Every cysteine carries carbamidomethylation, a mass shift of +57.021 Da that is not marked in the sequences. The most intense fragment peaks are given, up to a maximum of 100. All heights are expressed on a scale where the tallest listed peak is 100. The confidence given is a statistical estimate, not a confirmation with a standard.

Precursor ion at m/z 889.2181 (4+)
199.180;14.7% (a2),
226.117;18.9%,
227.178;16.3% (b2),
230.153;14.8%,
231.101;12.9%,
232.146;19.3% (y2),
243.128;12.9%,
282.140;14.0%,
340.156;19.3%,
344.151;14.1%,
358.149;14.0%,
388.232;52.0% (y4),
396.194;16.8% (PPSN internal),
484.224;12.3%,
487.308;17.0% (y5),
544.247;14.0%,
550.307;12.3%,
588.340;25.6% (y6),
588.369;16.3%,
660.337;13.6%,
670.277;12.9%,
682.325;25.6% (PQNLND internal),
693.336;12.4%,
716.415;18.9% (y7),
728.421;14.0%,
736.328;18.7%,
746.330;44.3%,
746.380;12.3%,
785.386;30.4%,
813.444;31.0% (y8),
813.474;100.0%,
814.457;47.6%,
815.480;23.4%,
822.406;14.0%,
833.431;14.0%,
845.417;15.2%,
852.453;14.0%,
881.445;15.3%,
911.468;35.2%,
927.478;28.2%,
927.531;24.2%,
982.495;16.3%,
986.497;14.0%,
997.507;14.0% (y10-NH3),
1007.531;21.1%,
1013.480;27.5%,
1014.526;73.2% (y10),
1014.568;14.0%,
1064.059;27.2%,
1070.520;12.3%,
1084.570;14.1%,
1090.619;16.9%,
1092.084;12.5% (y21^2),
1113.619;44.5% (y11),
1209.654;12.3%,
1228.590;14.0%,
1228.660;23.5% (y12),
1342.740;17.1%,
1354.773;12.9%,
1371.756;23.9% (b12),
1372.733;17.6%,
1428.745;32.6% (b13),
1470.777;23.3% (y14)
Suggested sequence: LITKPQNLNDAYGPPSNFLEIDVSNPQTVGVGR
Match confidence: 90%
Runners-up: -
Elemental formula: C157H249N43O51
Backbone bonds with an ion: 13 of 32
Species: Homo sapiens

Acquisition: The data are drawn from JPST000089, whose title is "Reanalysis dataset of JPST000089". Species of origin: Homo sapiens. Recorded for this sample: strain: TIG-120; material: dermal fibroblast cells. The digest was prepared with trypsin. Measured on TripleTOF 5600.